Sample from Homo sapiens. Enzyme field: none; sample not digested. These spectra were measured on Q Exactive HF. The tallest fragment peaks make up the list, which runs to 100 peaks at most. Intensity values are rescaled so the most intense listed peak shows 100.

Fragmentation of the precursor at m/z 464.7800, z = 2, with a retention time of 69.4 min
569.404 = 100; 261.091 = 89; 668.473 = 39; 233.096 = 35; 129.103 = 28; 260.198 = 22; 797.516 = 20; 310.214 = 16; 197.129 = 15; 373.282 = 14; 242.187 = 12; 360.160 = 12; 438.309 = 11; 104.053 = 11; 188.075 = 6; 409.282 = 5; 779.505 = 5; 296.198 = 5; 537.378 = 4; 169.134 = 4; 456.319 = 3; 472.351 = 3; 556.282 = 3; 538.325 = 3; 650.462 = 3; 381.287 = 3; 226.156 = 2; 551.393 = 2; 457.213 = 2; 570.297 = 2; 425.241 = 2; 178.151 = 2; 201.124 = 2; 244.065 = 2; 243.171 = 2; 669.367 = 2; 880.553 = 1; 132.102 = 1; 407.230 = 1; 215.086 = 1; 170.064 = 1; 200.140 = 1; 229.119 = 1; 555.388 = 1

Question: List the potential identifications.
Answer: MEVPVIKI
Certainty: very strong, 99%

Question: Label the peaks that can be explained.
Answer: {"132.102": "y1", "260.198": "y2", "373.282": "y3", "472.351": "y4", "569.404": "y5", "668.473": "y6", "797.516": "y7", "261.091": "b2", "360.160": "b3", "457.213": "b4", "556.282": "b5", "669.367": "b6", "242.187": "y2-H2O", "243.171": "y2-NH3", "779.505": "y7-H2O", "233.096": "a2", "169.134": "int. VP-CO", "197.129": "int. VP", "201.124": "int. EV-CO", "229.119": "int. EV", "296.198": "int. VPV", "310.214": "int. PVI", "409.282": "int. VPVI", "425.241": "int. EVPV", "438.309": "int. PVIK", "104.053": "imm(M)"}

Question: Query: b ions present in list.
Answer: b2, b3, b4, b5 and b6.